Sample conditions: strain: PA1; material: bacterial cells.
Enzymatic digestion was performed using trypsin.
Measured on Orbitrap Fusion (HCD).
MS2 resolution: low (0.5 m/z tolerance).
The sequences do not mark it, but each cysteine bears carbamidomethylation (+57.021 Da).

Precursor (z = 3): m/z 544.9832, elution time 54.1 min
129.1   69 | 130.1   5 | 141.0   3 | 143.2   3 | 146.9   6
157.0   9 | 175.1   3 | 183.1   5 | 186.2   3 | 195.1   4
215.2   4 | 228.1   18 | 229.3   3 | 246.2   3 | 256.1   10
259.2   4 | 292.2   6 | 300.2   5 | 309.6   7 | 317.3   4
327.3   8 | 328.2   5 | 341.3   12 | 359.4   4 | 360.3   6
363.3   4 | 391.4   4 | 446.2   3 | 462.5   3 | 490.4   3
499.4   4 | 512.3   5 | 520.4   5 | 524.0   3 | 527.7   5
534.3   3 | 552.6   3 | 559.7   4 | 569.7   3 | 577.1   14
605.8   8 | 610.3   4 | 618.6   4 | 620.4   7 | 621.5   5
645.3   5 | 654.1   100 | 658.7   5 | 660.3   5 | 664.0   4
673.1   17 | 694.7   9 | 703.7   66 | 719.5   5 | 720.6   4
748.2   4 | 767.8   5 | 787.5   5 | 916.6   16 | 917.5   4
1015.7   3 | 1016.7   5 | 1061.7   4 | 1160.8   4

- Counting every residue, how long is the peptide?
  Its length is 15 residues.

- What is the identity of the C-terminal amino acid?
  K, that is, lysine.

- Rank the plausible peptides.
  VKVPGHVEEVLEAVK (99%)

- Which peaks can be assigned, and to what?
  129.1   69 y1-H2O | 130.1   5 ? | 141.0   3 ? | 143.2   3 ? | 146.9   6 ?
157.0   9 ? | 175.1   3 ? | 183.1   5 ? | 186.2   3 ? | 195.1   4 ?
215.2   4 ? | 228.1   18 b2 | 229.3   3 ? | 246.2   3 y2 | 256.1   10 ?
259.2   4 ? | 292.2   6 ? | 300.2   5 ? | 309.6   7 ? | 317.3   4 y3
327.3   8 b3 | 328.2   5 ? | 341.3   12 ? | 359.4   4 b7++ | 360.3   6 ?
363.3   4 ? | 391.4   4 ? | 446.2   3 y4 | 462.5   3 ? | 490.4   3 ?
499.4   4 ? | 512.3   5 ? | 520.4   5 ? | 524.0   3 ? | 527.7   5 ?
534.3   3 ? | 552.6   3 ? | 559.7   4 ? | 569.7   3 ? | 577.1   14 y10++
605.8   8 ? | 610.3   4 ? | 618.6   4 b6 | 620.4   7 ? | 621.5   5 ?
645.3   5 ? | 654.1   100 y12++ | 658.7   5 ? | 660.3   5 ? | 664.0   4 ?
673.1   17 ? | 694.7   9 b13++ or y13-H2O++ | 703.7   66 y13++ | 719.5   5 ? | 720.6   4 ?
748.2   4 ? | 767.8   5 ? | 787.5   5 y7 | 916.6   16 y8 | 917.5   4 y8 iso1
1015.7   3 y9 | 1016.7   5 ? | 1061.7   4 ? | 1160.8   4 ?

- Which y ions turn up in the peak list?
  y2, y3, y4, y7, y8, y9, y10, y12 and y13.